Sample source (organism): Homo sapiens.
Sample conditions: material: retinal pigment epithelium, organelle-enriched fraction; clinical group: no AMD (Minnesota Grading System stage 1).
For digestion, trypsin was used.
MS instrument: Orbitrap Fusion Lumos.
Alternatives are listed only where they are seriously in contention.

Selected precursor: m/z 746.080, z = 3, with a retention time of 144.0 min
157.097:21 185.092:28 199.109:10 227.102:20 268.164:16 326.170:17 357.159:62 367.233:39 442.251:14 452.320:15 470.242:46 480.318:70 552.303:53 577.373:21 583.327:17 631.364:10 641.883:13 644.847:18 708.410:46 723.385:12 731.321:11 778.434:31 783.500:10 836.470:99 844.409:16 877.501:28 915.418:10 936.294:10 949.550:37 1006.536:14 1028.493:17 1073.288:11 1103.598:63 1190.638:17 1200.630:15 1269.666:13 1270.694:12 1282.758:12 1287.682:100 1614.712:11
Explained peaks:
631.364,y5
778.434,y6 +F
877.501,y7 +V
1006.536,y8 +E
1103.598,y9 +P
552.303,y9^2+
1190.638,y10 +S
1287.682,y11 +P
268.164,b3 +IPG
480.318,b5 +IV
577.373,b6 +P
708.410,b7 +M
836.470,b8 +Q
949.550,b9 +I
1269.666,y11-18
452.320,a5
157.097,internal PS-28
185.092,internal PS
199.109,internal PE-28
227.102,internal PE
326.170,internal PEV
357.159,internal PMQ
367.233,internal PGIV
470.242,internal PMQI
731.321,internal PEVFEE
Possible identities:
#1 IPGIVPMQIPSPEVFEELIK (confidence 95%)
PTMs: none | Molecular formula: C105H170N22O29S | Calculated monoisotopic mass: 2235.2225 Da | Matched intensity: 82% | Protein: Retinol-binding protein 3 (RBP3, P10745) | Taxon: Homo sapiens | Order not fixed by the main ion series: I1-G3, I4-V5, E16-K20